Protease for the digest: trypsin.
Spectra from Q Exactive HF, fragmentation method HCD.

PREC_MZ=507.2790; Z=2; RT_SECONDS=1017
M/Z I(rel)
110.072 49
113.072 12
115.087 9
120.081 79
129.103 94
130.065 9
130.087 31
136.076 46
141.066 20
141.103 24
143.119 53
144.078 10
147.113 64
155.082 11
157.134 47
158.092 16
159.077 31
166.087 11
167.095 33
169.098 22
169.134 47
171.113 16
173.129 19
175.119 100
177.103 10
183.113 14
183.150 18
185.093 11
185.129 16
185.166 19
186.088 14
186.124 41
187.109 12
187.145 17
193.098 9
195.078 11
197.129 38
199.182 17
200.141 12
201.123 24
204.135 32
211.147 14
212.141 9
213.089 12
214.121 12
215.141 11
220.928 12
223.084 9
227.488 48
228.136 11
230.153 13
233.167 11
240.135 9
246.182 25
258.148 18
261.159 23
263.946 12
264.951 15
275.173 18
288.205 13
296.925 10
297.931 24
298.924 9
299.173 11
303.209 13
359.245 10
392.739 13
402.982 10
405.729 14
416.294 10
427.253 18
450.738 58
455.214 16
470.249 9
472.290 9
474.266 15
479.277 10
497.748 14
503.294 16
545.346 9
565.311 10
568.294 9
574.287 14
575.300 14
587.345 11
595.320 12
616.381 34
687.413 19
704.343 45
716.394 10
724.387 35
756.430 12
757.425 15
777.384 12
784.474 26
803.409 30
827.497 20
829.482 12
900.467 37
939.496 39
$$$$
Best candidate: IPVEE(cam)LEK
Conf.: 20%
Next best: IPVEELE(cam)K, 15%; something else, 65%
The peaks do not settle the modification site.
What each peak is for the first candidate: [(129.10, "y1-H2O"), (130.09, "y1-NH3"), (147.11, "y1"), (183.15, "a2"), (211.15, "b2"), (258.15, "y2-H2O"), (450.74, "y7++"), (575.30, "y4"), (704.34, "y5"), (803.41, "y6"), (900.47, "y7")]